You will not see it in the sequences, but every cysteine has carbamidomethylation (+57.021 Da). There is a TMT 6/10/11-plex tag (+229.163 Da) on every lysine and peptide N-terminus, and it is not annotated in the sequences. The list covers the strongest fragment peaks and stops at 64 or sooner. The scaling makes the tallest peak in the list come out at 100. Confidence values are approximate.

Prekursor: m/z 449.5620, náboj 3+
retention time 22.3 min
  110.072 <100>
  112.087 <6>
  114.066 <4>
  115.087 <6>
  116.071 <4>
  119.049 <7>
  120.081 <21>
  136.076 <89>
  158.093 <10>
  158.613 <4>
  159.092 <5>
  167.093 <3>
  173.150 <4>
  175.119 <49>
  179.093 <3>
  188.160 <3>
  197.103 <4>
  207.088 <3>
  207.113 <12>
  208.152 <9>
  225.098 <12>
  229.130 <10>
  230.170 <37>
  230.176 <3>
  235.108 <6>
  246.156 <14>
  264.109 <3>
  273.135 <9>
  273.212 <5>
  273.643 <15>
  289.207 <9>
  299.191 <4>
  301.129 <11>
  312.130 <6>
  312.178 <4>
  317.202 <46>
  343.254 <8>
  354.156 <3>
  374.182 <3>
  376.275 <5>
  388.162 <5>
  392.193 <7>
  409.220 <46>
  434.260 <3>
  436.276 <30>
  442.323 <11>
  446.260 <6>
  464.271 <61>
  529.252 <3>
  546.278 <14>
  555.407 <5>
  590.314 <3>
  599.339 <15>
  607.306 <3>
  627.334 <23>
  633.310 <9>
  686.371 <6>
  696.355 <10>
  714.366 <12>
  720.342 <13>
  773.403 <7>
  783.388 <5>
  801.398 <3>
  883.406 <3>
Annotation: y1 +R at 175.119 | y2 +A at 246.156 | y3 +Y at 409.220 | y4 +H at 546.278 | y4^2 at 273.643 | y5 +S at 633.310 | y6 +S at 720.342 | y7 +Y at 883.406 | b1 +S at 317.202 | b2 +F at 464.271 | b3 +Y at 627.334 | b4 +S at 714.366 | b5 +S at 801.398 | y1-17 at 158.093 | y2-17 at 229.130 | y3-17 at 392.193 | y4-17 at 529.252 | b2-18 at 446.260 | b4-18 at 696.355 | b5-18 at 783.388 | a1 at 289.207 | a2 at 436.276 | a3 at 599.339 | a4 at 686.371 | a5 at 773.403 | int(SH-28) at 197.103 | int(SH-18) at 207.088 | int(YA-28) at 207.113 | int(SH) at 225.098 | int(YA) at 235.108 | int(HY-28) at 273.135 | int(HY) at 301.129 | int(SSH) at 312.130 | int(SHY) at 388.162 | imm. H at 110.072 | imm. R-17 at 112.087 | imm. F at 120.081 | imm. Y at 136.076 | tag ion at 230.170
Sequences that fit:
* SFYSSHYAR - 99%
Modified residues: only the fixed ones
Molecular formula: C59[13C]4H88N15[15N]O17
Precursor mass error: +1.8 ppm
From protein: Periphilin-1 (PPHLN1, Q8NEY8)
Residues whose order the peaks leave open: none

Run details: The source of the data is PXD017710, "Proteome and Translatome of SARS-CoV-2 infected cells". The analysed material came from Homo sapiens. Sample details: run type: fraction series; material: cells; fraction: 7. The protease used was trypsin. Fragmentation was carried out by HCD, with Q Exactive HF as the instrument.